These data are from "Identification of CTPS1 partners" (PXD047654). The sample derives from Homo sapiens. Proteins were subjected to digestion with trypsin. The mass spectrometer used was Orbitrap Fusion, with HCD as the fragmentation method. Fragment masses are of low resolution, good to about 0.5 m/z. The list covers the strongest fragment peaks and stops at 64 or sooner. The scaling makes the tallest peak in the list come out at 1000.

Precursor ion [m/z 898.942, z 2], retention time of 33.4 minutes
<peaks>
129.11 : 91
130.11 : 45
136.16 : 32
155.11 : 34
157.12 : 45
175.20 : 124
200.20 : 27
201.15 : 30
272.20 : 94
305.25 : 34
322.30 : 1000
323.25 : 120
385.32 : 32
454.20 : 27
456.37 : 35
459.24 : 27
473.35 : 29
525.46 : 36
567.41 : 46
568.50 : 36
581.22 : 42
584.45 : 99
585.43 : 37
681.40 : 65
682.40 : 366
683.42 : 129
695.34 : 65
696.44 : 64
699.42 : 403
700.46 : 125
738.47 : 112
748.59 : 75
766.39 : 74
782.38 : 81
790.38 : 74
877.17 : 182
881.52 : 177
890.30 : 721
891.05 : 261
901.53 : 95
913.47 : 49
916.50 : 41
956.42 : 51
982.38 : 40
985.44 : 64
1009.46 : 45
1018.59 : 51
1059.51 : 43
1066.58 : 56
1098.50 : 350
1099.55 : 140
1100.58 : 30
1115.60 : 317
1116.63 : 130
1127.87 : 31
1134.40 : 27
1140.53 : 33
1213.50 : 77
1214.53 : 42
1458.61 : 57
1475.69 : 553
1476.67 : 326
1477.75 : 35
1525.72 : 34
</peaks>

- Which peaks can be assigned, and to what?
  322.30 y2
890.30 parent-H2O 2+
1475.69 b14
699.42 b6
682.40 y6
1098.50 y10
1476.67 b14 iso1
1115.60 b10
1099.55 y10 iso1
1116.63 b10 iso1
683.42 y6 iso1
700.46 b6 iso1
175.20 y1
738.47 b14 2+
584.45 b5
272.20 b2
129.11 a1
1213.50 y11
681.40 b6-H2O
985.44 y9
913.47 b8
567.41 b5-NH3
157.12 y1-H2O
1214.53 y11 iso1
581.22 y5
585.43 b5 iso1
456.37 b4
305.25 y2-NH3
1525.72 y14
385.32 b3

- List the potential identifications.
  RDLAKDITSDTSGDFR 99%

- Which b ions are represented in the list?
  b2, b3, b4, b5, b6, b8, b10 and b14.

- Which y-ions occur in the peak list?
  y1, y2, y5, y6, y9, y10, y11 and y14.

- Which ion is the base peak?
  The signal at m/z 322.30 corresponds to y2, namely the last 2 residues (FR), charge 1+.

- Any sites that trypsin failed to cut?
  The chain stayed uncut after R1 and K5, which makes 2.